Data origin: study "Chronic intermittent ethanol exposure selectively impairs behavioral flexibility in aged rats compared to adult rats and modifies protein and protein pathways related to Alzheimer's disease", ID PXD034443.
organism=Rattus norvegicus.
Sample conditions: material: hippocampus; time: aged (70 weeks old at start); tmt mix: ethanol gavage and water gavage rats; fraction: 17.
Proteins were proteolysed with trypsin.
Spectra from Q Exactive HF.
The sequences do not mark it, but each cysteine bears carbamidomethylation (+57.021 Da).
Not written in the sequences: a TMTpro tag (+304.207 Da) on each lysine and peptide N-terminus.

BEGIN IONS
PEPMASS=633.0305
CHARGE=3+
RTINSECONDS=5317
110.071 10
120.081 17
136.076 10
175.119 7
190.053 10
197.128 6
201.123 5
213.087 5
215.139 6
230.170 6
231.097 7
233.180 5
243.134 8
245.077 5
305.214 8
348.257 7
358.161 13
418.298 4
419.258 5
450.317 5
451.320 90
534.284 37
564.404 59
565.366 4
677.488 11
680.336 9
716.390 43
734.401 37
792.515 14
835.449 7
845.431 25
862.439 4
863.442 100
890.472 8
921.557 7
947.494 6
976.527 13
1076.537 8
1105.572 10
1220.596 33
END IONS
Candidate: NDVTELEDLIK
Match probability: 99%
Mods: only the fixed ones | Monoisotopic mass: 1896.0701 Da | Explained intensity: 81% | Backbone bonds with an ion: 9 of 10 | Residues whose order the peaks leave open: V3-T4
Assigned peaks: 201.123 = internal VT; 213.087 = internal TE-H2O; 215.139 = internal EL-CO; 231.097 = internal TE; 243.134 = internal EL; 245.077 = internal ED; 305.214 = whole tag; 358.161 = internal LED; 419.258 = b1; 451.320 = y1; 534.284 = b2; 564.404 = y2; 677.488 = y3; 716.390 = b4-H2O; 734.401 = b4; 792.515 = y4; 835.449 = a5; 845.431 = b5-H2O; 863.442 = b5; 921.557 = y5; 976.527 = b6; 1105.572 = b7; 1220.596 = b8